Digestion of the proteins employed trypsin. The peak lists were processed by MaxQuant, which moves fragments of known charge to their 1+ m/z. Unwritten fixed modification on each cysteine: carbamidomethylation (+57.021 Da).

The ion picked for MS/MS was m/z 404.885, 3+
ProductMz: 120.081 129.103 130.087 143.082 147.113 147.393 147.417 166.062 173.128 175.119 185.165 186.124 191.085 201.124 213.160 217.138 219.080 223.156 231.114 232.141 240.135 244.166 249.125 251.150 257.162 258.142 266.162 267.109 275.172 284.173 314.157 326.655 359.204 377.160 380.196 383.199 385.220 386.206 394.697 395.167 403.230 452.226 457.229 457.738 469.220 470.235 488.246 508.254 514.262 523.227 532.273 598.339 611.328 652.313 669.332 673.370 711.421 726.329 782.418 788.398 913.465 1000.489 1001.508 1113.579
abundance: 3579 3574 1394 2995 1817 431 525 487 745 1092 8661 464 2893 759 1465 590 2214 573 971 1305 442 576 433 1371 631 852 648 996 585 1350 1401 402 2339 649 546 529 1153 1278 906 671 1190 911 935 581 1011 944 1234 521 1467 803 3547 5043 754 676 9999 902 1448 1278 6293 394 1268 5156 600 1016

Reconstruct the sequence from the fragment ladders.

The precursor ion at m/z 404.885 carries charge 3+, so its neutral mass is 1211.633 Da.

y ladder, read from the C-terminal end, beginning with water plus a proton (19.018):
y1 147.113: +128.095 = K
y2 275.172: +128.059 = Q
y3 403.230: +128.058 = Q
y4 532.273: +129.043 = E
y5 669.332: +137.059 = H
y6 782.418: +113.086 = L/I
y7 913.465: +131.047 = M
y8 1000.489: +87.024 = S
y9 1113.579: +113.090 = L/I
From the final y ion to the whole peptide (MH+): 99.06 = V

The match is VLSMLHEQQK (calculated mass 1211.633 Da). The mass differences alone cannot distinguish L from I.

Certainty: near certain
Fragment assignments:
m/z 147.113: y1 +K
m/z 275.172: y2 +Q
m/z 403.230: y3 +Q
m/z 532.273: y4 +E
m/z 669.332: y5 +H
m/z 782.418: y6 +L
m/z 913.465: y7 +M
m/z 457.229: y7^2+
m/z 1000.489: y8 +S
m/z 1113.579: y9 +L
m/z 213.160: b2 +VL
m/z 129.103: y1-H2O
m/z 130.087: y1-NH3
m/z 257.162: y2-H2O
m/z 258.142: y2-NH3
m/z 385.220: y3-H2O
m/z 386.206: y3-NH3
m/z 514.262: y4-H2O
m/z 326.655: y5-NH3^2+
m/z 383.199: y6-NH3^2+
m/z 185.165: a2
m/z 173.128: internal-LS-CO
m/z 191.085: internal-SM-CO
m/z 201.124: internal-LS
m/z 219.080: internal-SM
m/z 223.156: internal-LH-CO
m/z 251.150: internal-LH
m/z 267.109: internal-HE
m/z 377.160: internal-HEQ-H2O
m/z 380.196: internal-LHE
m/z 395.167: internal-HEQ
m/z 469.220: internal-SMLH
m/z 508.254: internal-LHEQ
m/z 523.227: internal-HEQQ